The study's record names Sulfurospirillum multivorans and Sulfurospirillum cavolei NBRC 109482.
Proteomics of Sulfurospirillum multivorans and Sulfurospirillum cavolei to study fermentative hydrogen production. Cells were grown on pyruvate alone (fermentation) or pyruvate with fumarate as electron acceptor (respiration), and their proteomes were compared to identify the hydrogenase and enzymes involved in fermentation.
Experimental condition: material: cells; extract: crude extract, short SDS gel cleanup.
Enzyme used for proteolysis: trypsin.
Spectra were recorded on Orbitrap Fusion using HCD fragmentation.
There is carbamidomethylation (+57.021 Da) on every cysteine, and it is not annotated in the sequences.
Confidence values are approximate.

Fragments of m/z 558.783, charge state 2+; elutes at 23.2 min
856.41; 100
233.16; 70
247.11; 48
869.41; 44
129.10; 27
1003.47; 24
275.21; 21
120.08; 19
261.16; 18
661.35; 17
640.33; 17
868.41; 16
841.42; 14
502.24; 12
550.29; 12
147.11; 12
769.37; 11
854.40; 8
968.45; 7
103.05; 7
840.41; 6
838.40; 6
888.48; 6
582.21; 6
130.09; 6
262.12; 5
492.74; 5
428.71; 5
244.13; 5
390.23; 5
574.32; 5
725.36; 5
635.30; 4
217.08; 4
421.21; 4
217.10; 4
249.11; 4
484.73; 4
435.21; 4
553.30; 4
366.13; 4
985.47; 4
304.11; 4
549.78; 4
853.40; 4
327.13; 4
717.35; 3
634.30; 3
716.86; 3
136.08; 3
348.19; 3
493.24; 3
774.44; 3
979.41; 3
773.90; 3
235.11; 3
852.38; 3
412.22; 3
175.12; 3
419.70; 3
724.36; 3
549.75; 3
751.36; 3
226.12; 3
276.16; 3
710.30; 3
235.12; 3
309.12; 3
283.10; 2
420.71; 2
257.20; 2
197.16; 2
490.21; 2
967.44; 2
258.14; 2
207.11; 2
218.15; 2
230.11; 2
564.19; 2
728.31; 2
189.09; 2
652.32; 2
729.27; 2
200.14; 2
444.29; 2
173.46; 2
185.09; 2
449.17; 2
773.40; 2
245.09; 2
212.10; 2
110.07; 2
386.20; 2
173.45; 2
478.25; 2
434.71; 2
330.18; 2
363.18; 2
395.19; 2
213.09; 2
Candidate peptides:
* LFSESYDKK: 99%
Molecular formula: C51H77N11O17; Calculated monoisotopic mass: 1115.5499 Da; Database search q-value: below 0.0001; Protein match: Glutamate synthase [NADPH] small chain (gltD, A0AA86AK23)
Peak identities: 120.08 [imm(F)]; 129.10 [y1-H2O]; 130.09 [y1-NH3]; 136.08 [imm(Y)]; 147.11 [y1]; 189.09 [int SE-CO]; 207.11 [int FS-CO]; 217.08 [int SE]; 217.10 [int FS-H2O]; 233.16 [a2]; 235.11 [int FS]; 244.13 [int DK]; 257.20 [y2-H2O]; 261.16 [b2]; 275.21 [y2]; 304.11 [int SES]; 330.18 [b3-H2O]; 348.19 [b3]; 366.13 [int SYD]; 390.23 [y3]; 419.70 [y7-H2O++]; 428.71 [y7++]; 493.24 [y8-H2O++]; 502.24 [y8++]; 549.78 [prec-H2O++]; 553.30 [y4]; 640.33 [y5]; 751.36 [y6-H2O]; 769.37 [y6]; 838.40 [y7-H2O]; 856.41 [y7]; 985.47 [y8-H2O]; 1003.47 [y8]